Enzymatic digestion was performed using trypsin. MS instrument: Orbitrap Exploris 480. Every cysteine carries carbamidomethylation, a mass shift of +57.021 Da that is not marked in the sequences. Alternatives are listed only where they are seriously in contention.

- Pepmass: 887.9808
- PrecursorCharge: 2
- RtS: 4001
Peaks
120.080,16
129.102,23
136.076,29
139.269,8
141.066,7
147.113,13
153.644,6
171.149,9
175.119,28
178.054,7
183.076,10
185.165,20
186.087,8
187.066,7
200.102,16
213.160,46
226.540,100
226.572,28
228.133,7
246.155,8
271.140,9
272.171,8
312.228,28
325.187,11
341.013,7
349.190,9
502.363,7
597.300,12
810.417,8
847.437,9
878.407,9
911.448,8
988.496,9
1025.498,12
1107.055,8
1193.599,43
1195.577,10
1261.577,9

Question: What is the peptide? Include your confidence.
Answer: VIVVGNPANTNAYIAMK - 99%

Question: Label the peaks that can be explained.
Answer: y1-H2O (129.102), immonium Y (136.076), y1 (147.113), a2 (185.165), b2 (213.160), int VGN (271.140), b3 (312.228), y3 (349.190), y11^2+ (597.300), y7 (810.417), y9 (1025.498), y11 (1193.599)

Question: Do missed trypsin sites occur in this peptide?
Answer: No site was missed.

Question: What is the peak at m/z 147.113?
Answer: m/z 147.113 = y1; the last residue (K), charge 1+.

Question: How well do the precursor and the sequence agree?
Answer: The computed m/z is 887.9796; the error is therefore +1.3 ppm.